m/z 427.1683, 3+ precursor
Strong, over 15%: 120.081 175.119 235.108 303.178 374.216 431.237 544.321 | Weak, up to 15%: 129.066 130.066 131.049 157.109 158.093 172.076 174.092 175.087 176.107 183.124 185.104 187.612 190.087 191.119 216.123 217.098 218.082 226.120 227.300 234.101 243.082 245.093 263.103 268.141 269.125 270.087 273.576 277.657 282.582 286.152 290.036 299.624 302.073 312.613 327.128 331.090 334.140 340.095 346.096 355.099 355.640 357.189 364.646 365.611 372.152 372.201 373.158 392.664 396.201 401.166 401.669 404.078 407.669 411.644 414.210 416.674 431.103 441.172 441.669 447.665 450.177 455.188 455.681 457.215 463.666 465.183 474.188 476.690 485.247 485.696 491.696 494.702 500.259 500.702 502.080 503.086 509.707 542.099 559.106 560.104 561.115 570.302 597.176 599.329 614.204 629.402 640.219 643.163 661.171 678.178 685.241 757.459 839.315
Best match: DFADSFLGAQR with an iron(III) ion in place of three protons (+52.911 Da) (unlocalised), probable
Annotation: y(1) (175.119) | y(2) (303.178) | y(3) (374.216) | y(3)²⁺ (187.612) | y(4) (431.237) | y(4)²⁺ (216.123) | y(5) (544.321) | b(2) (263.103) | b(3) (334.140) | b(4) (502.080) | y(1)-H2O (157.109) | y(1)-NH3 (158.093) | y(2)-NH3 (286.152) | y(3)-NH3 (357.189) | y(4)-NH3 (414.210) | b(2)-H2O (245.093) | a(2) (235.108) | internal GA (129.066) | F immonium (120.081)

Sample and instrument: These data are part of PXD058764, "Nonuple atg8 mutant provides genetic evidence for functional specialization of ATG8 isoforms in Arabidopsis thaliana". Biological source: Arabidopsis thaliana. Sample conditions: strain: Col-0; material: seedlings, 7-day-old; extract: streptavidin pull-down of biotinylated proteins, on-bead trypsin digest. Digestion: trypsin. Fragmentation by HCD; spectra measured on Orbitrap Exploris 480.